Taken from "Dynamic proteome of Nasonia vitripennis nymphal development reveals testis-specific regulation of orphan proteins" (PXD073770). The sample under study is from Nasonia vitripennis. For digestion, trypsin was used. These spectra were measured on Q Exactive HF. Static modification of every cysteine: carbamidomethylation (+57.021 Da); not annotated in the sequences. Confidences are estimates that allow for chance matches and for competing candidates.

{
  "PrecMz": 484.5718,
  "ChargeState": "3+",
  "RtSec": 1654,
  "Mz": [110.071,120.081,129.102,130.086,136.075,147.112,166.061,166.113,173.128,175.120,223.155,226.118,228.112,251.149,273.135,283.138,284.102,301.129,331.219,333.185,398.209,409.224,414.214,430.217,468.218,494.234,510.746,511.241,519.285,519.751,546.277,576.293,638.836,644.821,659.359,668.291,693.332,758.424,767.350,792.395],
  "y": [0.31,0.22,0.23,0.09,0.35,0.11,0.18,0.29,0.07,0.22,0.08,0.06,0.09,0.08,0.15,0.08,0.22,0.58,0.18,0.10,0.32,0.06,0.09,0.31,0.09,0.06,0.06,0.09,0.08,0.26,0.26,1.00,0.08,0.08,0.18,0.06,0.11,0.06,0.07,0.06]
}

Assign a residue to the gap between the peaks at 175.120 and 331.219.
Gap: 156.099 | Match: arginine (R) | Residue mass: 156.101

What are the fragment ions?
175.120 -> y1; 331.219 -> y2; 166.113 -> y2²⁺; 398.209 -> y6²⁺; 519.751 -> y8²⁺; 576.293 -> y9²⁺; 644.821 -> y10²⁺; 430.217 -> y10³⁺; 301.129 -> b2; 414.214 -> b3; 510.746 -> y8-H2O²⁺; 511.241 -> y8-NH3²⁺; 273.135 -> a2; 223.155 -> internal HI-CO; 251.149 -> internal HI; 494.234 -> internal HIQD; 110.071 -> imm(H); 120.081 -> imm(F); 136.075 -> imm(Y)

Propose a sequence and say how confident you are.
YHIQDTTFDRR (confidence 99%)
Probable co-eluting peptide: ASHTAPQVLFSHR, 3+, precursor 484.26. Ions: 468.218 -> b5; 546.277 -> y4; 659.359 -> y5; 693.332 -> b7; 758.424 -> y6; 792.395 -> b8